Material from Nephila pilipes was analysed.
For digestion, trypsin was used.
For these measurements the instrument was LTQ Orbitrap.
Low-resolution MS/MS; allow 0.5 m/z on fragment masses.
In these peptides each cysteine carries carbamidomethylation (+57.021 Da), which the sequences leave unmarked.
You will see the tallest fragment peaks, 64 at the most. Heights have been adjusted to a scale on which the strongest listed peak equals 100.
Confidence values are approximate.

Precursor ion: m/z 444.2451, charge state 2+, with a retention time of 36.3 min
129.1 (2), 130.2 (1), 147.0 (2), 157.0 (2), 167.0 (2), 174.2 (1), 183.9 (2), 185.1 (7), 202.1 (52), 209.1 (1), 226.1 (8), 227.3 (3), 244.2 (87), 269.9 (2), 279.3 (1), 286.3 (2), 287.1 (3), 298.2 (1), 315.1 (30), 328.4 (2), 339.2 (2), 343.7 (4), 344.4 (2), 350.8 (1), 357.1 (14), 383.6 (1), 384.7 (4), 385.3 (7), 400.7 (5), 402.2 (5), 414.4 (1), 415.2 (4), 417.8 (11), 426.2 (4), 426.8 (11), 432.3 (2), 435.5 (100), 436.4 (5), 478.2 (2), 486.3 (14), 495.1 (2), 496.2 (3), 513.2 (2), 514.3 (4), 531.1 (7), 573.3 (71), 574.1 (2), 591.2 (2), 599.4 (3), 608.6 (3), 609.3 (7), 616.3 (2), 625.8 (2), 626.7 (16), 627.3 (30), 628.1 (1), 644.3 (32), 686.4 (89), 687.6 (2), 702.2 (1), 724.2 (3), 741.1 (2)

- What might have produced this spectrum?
  SNLSEIPK - almost certain

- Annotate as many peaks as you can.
  147.0 → y1+
185.1 → b2-NH3+
202.1 → b2+
226.1 → y2-H2O+
244.2 → y2+
315.1 → b3+
343.7 → y6++
357.1 → y3+
400.7 → y7++
402.2 → b4+
435.5 → precursor-H2O++
486.3 → y4+
513.2 → b5-H2O+
514.3 → b5-NH3+
531.1 → b5+
573.3 → y5+
627.3 → b6-NH3+
644.3 → b6+
686.4 → y6+
687.6 → y6+ isotope

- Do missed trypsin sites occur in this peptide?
  Zero.

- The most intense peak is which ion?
  The peak at m/z 435.5 belongs to precursor-H2O++, i.e. the whole peptide after loss of water.

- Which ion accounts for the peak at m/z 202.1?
  The peak at m/z 202.1 is the ion b2+, which here means the first 2 residues (SN), charge 1+.